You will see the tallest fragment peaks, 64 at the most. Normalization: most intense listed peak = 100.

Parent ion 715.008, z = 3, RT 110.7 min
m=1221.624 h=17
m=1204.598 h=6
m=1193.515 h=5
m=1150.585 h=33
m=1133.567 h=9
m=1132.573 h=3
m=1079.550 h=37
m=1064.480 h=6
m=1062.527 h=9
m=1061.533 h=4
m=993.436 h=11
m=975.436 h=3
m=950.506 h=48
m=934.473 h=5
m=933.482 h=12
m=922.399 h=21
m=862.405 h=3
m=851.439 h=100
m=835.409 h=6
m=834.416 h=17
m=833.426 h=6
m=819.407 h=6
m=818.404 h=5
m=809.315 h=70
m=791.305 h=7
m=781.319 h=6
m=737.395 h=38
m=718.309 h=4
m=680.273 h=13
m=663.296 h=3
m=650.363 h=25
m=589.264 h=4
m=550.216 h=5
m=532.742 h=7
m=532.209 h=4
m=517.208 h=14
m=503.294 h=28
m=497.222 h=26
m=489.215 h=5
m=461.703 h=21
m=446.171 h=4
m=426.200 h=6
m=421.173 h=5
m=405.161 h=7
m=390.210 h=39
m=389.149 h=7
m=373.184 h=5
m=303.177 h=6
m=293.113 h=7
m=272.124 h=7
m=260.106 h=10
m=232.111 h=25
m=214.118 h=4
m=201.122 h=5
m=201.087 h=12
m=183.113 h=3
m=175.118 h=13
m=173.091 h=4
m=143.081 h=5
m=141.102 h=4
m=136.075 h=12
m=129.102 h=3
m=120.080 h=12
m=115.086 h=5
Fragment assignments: 175.118 y1 +R | 303.177 y2 +Q | 390.210 y3 +S | 503.294 y4 +I | 650.363 y5 +F | 737.395 y6 +S | 851.439 y7 +N | 950.506 y8 +V | 1079.550 y9 +E | 1150.585 y10 +A | 1221.624 y11 +A | 260.106 b2 +C[Carbamidomethyl]V | 389.149 b3 +E | 446.171 b4 +G | 517.208 b5 +A | 680.273 b6 +Y | 809.315 b7 +E | 922.399 b8 +I | 993.436 b9 +A | 1064.480 b10 +A | 1193.515 b11 +E | 373.184 y3-NH3 | 833.426 y7-H2O | 834.416 y7-NH3 | 933.482 y8-NH3 | 1061.533 y9-H2O | 1062.527 y9-NH3 | 1132.573 y10-H2O | 1133.567 y10-NH3 | 1204.598 y11-NH3 | 791.305 b7-H2O | 232.111 a2 | 489.215 a5 | 781.319 a7 | 115.086 internal AA-CO | 143.081 internal AA | 173.091 internal AE-CO | 183.113 internal IS-H2O | 201.087 internal AE | 201.122 internal IS | 214.118 internal VN | 272.124 internal AAE | 293.113 internal YE | 421.173 internal EGAY | 120.080 imm. F | 136.075 imm. Y
Candidate: C[Carbamidomethyl]VEGAYEIAAEVNSFISQR
Match confidence: 99%
Mods: carbamidomethylation on C1 | Chemical formula: C92H143N25O32S | Backbone bonds with an ion: 17 of 18 | Source protein: Protoporphyrinogen oxidase (KIW84_064321, A0A9D5A5Z7) | Precursor neutral mass: 2142.002 Da

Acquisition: The sample was taken from Lathyrus oleraceus. The digesting enzyme was trypsin. Mass spectrometer: Orbitrap Eclipse.